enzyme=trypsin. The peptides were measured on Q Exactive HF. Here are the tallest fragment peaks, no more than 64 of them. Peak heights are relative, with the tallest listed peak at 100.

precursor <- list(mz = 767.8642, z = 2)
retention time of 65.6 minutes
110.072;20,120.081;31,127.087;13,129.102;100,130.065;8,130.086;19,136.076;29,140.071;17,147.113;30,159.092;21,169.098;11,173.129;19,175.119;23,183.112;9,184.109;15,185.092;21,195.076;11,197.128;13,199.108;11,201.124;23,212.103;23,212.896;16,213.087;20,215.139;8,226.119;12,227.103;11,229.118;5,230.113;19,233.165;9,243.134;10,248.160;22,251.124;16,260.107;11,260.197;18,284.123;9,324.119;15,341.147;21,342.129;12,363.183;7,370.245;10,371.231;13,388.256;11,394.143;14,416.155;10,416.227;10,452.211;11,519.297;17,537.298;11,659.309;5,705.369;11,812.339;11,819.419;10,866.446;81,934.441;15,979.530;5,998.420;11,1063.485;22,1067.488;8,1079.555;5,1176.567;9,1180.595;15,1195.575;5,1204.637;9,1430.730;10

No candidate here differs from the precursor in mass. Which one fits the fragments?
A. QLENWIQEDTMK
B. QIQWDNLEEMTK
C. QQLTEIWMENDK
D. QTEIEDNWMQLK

D
Matched b and y ions per candidate: 1 for A, 2 for B, 1 for C and 10 for D.

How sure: 99%
Matched peaks: y1-18 (129.102), y1-17 (130.086), y1 (147.113), Imm-W (159.092), b2-18 (212.103), b2-17 (213.087), b2 (230.113), y2 (260.197), b3-18 (341.147), b3-17 (342.129), y3-18 (370.245), y3-17 (371.231), y3 (388.256), int DNW (416.155), y4 (519.297), y5 (705.369), b7-18 (812.339), y6 (819.419), y7 (934.441), b8-18 (998.420), y8 (1063.485), y9 (1176.567)